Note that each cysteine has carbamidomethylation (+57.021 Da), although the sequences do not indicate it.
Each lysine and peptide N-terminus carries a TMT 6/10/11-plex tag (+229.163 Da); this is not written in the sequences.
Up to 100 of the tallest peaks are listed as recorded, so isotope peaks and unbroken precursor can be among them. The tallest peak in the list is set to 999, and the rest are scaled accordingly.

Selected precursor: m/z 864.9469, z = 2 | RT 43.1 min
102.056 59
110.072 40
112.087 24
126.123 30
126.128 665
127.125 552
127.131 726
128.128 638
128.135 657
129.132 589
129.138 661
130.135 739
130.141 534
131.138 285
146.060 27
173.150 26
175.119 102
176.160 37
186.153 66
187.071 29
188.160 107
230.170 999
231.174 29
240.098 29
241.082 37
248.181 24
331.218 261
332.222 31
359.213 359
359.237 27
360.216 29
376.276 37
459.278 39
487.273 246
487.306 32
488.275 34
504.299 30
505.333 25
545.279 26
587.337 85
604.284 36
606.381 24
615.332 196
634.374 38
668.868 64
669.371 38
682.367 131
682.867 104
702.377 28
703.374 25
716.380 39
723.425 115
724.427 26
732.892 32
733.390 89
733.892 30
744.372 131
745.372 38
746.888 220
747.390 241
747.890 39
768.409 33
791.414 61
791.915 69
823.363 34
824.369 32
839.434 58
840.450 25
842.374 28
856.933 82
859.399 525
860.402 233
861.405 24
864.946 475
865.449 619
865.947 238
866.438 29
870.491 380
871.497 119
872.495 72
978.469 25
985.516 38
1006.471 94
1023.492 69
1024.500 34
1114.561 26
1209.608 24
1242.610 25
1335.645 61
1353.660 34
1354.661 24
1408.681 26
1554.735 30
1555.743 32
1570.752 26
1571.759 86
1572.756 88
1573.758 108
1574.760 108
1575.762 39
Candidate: EQQEDFKEAF [secure, 99%]
Mods: only the fixed ones
Theoretical neutral mass: 1727.8772 Da
Mass error: +1.2 ppm
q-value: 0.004
Protein match: Myosin light chain 1/3, skeletal muscle isoform (Myl1, P05977)
Organism: Mus musculus
Measured neutral mass: 1727.879 Da
Peptide ends: one end was not made by the enzyme
Peaks accounted for: 723.425 [y4+], 870.491 [y5+ +F], 985.516 [y6+ +D], 1114.561 [y7+ +E], 1242.610 [y8+ +Q], 359.213 [b1+ +E], 487.273 [b2+ +Q], 615.332 [b3+ +Q], 744.372 [b4+ +E], 859.399 [b5+ +D], 1006.471 [b6+ +F], 682.367 [b7++ +K], 746.888 [b8++ +E], 1353.660 [y9-NH3+], 842.374 [b5-NH3+], 331.218 [a1+], 459.278 [a2+], 587.337 [a3+], 716.380 [a4+], 978.469 [a6+], 864.946 [precursor++], 487.306 [int. KE], 505.333 [int. FK], 634.374 [int. FKE], 102.056 [imm. E], 230.170 [intact tag], 126.123 [reporter], 126.128 [reporter], 127.125 [reporter], 127.131 [reporter], 128.128 [reporter], 128.135 [reporter], 129.132 [reporter], 129.138 [reporter], 130.135 [reporter], 130.141 [reporter], 131.138 [reporter], 231.174 [intact tag M+1], 332.222 [a1+ M+1], 360.216 [b1+ M+1], 488.275 [b2+ M+1], 682.867 [b7++ M+1], 724.427 [y4+ M+1], 745.372 [b4+ M+1], 747.390 [b8++ M+1], 747.890 [b8++ M+2], 860.402 [b5+ M+1], 861.405 [b5+ M+2], 865.449 [precursor++ M+1], 865.947 [precursor++ M+2], 871.497 [y5+ M+1], 872.495 [y5+ M+2], 1354.661 [y9-NH3+ M+1]

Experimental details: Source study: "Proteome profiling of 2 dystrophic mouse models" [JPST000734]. Origin (species): Mus musculus. Recorded for this sample: strain: C57BL/6 background; material: tibialis anterior muscle; health: mixed: healthy and Duchenne muscular dystrophy models; time: 80 weeks of age; multiplexed genotypes: wild type, mdx, mdx52 (3 mice each); fraction: IEF fraction 05. Enzyme used for proteolysis: trypsin. MS2 spectra: HCD, acquired on Q Exactive.